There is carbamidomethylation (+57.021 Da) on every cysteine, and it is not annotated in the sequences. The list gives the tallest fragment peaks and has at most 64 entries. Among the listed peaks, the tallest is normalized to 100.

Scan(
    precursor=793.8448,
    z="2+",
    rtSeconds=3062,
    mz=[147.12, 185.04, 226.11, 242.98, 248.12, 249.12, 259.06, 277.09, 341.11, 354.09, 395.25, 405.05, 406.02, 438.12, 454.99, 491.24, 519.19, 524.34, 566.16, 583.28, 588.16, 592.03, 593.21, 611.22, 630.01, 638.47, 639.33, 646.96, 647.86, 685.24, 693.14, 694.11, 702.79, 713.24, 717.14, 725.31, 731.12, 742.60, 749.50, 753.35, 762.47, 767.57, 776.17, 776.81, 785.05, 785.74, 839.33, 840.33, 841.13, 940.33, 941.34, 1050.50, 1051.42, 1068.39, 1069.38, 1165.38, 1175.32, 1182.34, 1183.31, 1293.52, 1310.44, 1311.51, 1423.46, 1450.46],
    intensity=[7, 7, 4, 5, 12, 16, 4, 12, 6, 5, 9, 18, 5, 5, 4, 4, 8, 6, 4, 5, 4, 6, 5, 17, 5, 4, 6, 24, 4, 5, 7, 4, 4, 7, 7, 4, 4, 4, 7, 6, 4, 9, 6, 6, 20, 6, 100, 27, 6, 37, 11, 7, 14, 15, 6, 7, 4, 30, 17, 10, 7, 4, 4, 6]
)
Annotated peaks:
| m/z | ion |
|---|---|
| 147.12 | y1 |
| 248.12 | y2 |
| 395.25 | y3 |
| 524.34 | y4 |
| 611.22 | y5 |
| 839.33 | y7 |
| 940.33 | y8 |
| 1068.39 | y9 |
| 1182.34 | y10 |
| 1310.44 | y11 |
| 277.09 | b2 |
| 405.05 | b3 |
| 519.19 | b4 |
| 725.31 | y6-NH3 |
| 1050.50 | y9-H2O |
| 1051.42 | y9-NH3 |
| 1165.38 | y10-NH3 |
| 1293.52 | y11-NH3 |
| 259.06 | b2-H2O |
| 630.01 | b5-NH3 |
| 731.12 | b6-NH3 |
| 1175.32 | b10-NH3 |
| 1423.46 | b12-NH3 |
| 249.12 | a2 |
| 491.24 | a4 |
| 646.96 | b5 or y11-H2O^2 |
| 785.05 | prec-H2O^2 |
| 406.02 | b3+i |
| 840.33 | y7+i |
| 941.34 | y8+i |
| 1069.38 | y9+i |
| 1183.31 | y10+i |
Sequences that fit:
  M[Oxidation]EQNQTPMSEFTK	99%
Modified residues: oxidation on M1 | Molecular formula: C65H103N17O25S2 | Calculated mass: 1585.6752 Da | Mass error: -0.1 ppm | Backbone bonds with an ion: 10 of 12 | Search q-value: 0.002 | Observed mass: 1585.675 Da

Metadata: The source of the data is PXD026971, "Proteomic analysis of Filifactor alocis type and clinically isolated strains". Source species: Filifactor alocis. Sample conditions: material: cells; medium: fastidious anaerobe agar; time: 3 days; extract: tryptic digest (PreOmics iST). The proteins were cleaved with trypsin. The mass spectrometer used was Orbitrap Fusion, with HCD as the fragmentation method. Low-resolution MS/MS; allow 0.5 m/z on fragment masses.